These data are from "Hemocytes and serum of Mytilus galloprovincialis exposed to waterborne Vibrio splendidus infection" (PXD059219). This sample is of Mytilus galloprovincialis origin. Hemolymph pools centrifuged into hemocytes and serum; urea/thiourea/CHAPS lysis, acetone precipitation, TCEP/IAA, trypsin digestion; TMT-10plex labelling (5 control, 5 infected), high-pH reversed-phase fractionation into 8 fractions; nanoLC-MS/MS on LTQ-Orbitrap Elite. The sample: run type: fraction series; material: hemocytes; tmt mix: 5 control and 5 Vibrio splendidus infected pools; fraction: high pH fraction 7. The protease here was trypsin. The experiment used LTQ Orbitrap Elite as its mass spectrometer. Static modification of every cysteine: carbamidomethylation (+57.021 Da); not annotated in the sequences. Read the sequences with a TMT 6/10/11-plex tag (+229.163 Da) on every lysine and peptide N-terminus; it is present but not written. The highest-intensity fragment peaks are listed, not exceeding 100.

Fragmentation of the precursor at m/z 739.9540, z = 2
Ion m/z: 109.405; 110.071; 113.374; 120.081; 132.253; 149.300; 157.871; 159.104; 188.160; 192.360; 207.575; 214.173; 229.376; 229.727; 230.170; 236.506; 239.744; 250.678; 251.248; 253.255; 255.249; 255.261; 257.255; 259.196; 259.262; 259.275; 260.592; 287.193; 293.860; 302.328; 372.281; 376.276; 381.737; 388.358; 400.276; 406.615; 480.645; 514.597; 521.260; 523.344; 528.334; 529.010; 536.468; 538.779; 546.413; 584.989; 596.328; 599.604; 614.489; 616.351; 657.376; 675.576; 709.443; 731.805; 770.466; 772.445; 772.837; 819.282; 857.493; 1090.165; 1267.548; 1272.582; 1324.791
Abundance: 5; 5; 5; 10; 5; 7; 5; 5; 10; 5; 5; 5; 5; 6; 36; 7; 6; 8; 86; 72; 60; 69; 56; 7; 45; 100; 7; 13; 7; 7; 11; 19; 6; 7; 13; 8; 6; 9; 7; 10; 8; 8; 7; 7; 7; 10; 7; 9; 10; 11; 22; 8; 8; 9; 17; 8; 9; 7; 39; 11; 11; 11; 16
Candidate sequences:
* GLQELSVFK (prob. 0.99)
PTMs: only the fixed ones | Calculated mass: 1477.8910 Da | Explained intensity: 21% | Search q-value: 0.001 | Source protein: Protein scribble (MGAL_10B085492, A0A8B6F0T3) | Protein positions: 1031-1039 | Taxon: Mytilus galloprovincialis | Order not shown by the fragments: none
Peak annotations: {"y1": 376.276, "y2": 523.344, "y4": 709.443, "b1": 287.193, "b2": 400.276, "b3": 528.334, "b4": 657.376, "b5": 770.466, "b6": 857.493, "a1": 259.196, "a2": 372.281, "imm. F": 120.081, "whole tag": 230.170}